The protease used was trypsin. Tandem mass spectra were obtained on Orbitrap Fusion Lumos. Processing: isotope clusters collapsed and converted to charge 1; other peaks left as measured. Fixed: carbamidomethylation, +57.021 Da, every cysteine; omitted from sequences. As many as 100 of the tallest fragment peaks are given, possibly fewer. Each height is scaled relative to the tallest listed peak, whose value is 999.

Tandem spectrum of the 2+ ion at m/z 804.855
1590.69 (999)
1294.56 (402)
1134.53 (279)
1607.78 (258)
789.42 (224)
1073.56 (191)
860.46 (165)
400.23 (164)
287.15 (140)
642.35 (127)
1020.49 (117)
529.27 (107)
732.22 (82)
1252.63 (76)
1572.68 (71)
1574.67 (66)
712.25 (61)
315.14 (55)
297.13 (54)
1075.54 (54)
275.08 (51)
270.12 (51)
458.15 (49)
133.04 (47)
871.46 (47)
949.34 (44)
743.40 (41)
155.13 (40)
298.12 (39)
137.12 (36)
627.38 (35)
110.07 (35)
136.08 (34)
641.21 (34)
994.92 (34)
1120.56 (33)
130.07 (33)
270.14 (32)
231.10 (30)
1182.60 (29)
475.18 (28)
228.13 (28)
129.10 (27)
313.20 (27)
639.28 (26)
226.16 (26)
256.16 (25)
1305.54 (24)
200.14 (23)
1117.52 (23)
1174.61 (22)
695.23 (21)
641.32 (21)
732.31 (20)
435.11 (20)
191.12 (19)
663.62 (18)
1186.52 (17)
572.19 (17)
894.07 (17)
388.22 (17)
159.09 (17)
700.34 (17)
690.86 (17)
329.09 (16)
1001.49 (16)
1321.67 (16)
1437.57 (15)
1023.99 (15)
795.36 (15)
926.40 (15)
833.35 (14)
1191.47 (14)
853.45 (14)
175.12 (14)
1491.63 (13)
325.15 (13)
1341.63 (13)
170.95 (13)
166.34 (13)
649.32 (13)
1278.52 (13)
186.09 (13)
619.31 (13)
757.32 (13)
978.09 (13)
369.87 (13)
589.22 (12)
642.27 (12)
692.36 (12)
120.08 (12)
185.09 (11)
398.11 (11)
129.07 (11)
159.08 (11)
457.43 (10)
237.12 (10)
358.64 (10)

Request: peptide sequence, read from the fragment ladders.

The precursor at m/z 804.855 with charge 2+ has a neutral mass of 1607.695 Da.

y series, C-terminal residue first, counted from water plus a proton (19.018):
y1 155.13: +136.11 = K(+8.01)
y2 226.16: +71.03 = A
y3 313.20: +87.04 = S
y4 400.23: +87.03 = S
y5 529.27: +129.04 = E
y6 642.35: +113.08 = L/I
y7 789.42: +147.07 = F
y8 860.46: +71.04 = A
y9 1020.49: +160.03 = C(+57.02)
y10 1134.53: +114.04 = N
y11 1294.56: +160.03 = C(+57.02)
MH+ minus the last y ion: 314.14 = a gap, perhaps Q + W

The b ladder begins at 1.007 (a proton) and is read from the N-terminus:
b2 315.14: +314.13 = a gap, perhaps Q + W
b3 475.18: +160.04 = C(+57.02)
b4 589.22: +114.04 = N

Sequence with mass gaps: [gap 314.13]CNCAFLESSAK[Label:13C(6)15N(2)]. Mass does not tell L from I, so L stands for either.

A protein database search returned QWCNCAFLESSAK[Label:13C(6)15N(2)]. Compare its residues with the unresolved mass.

314.13 = QW (calculated 314.138)
Peptide mass: 1607.695 Da (calculated).

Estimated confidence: 0.99
Explained peaks: F immonium (120.08), C(cam) immonium (133.04), y1-H2O+ (137.12), y1+ (155.13), int. SA (159.08), W immonium (159.09), y2+ (226.16), int. CN (275.08), a2+ (287.15), b2-H2O+ (297.13), b2-NH3+ (298.12), y3+ (313.20), b2+ (315.14), y4+ (400.23), int. CNC (435.11), b3-NH3+ (458.15), b3+ (475.18), y5+ (529.27), b4-NH3+ (572.19), b4+ (589.22), y11-NH3++ (639.28), y6+ (642.35), b5-NH3+ (732.22), y12-NH3++ (732.31), y7+ (789.42), y8+ (860.46), b7-H2O+ (949.34), y9+ (1020.49), y10-NH3+ (1117.52), y10+ (1134.53), b9-H2O+ (1191.47), y11+ (1294.56), b12-NH3+ (1437.57)